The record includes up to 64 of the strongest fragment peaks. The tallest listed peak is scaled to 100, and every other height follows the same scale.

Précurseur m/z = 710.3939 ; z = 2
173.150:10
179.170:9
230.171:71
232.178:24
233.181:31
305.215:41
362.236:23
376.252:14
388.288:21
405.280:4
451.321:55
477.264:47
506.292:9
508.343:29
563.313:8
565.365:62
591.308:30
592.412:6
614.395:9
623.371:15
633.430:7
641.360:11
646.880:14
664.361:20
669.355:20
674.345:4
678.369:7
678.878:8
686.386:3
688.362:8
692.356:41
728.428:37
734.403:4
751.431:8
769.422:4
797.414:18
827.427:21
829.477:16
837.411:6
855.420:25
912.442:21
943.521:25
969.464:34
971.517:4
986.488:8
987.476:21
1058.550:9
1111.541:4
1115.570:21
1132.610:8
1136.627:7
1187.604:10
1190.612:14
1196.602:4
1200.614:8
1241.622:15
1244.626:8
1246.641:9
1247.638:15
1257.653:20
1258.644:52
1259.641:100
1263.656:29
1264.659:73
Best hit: [+304.2071]-GDNTYGGK[+304.2071]
Confidence: 0.99
Competing matches: none found
Modifications: a TMTpro tag on the N-terminus and a TMTpro tag on K8
Mass error: +5.7 ppm
Cleavages seen: 7 of 7
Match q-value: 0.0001
Species: Mus musculus
Order taken from the database: none
Ion assignments:
173.150:10 unknown
179.170:9 unknown
230.171:71 unknown
232.178:24 unknown
233.181:31 unknown
305.215:41 cleaved tag
362.236:23 b1
376.252:14 unknown
388.288:21 unknown
405.280:4 unknown
451.321:55 y1
477.264:47 b2
506.292:9 unknown
508.343:29 y2
563.313:8 a3
565.365:62 y3
591.308:30 b3
592.412:6 unknown
614.395:9 unknown
623.371:15 unknown
633.430:7 unknown
641.360:11 unknown
646.880:14 unknown
664.361:20 a4
669.355:20 unknown
674.345:4 b4-H2O
678.369:7 unknown
678.878:8 unknown
686.386:3 unknown
688.362:8 unknown
692.356:41 b4
728.428:37 y4
734.403:4 unknown
751.431:8 unknown
769.422:4 unknown
797.414:18 unknown
827.427:21 a5
829.477:16 y5
837.411:6 b5-H2O
855.420:25 b5
912.442:21 b6
943.521:25 y6
969.464:34 b7
971.517:4 unknown
986.488:8 unknown
987.476:21 unknown
1058.550:9 y7
1111.541:4 unknown
1115.570:21 unknown
1132.610:8 unknown
1136.627:7 unknown
1187.604:10 unknown
1190.612:14 unknown
1196.602:4 unknown
1200.614:8 unknown
1241.622:15 unknown
1244.626:8 unknown
1246.641:9 unknown
1247.638:15 unknown
1257.653:20 unknown
1258.644:52 unknown
1259.641:100 unknown
1263.656:29 unknown
1264.659:73 unknown

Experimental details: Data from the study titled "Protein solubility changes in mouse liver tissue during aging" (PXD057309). Species: Mus musculus. Conditions of this sample: run type: fraction series; material: liver; fraction: 31. Peptides were produced with trypsin as the protease. Run on Orbitrap Exploris 480, fragmented with HCD.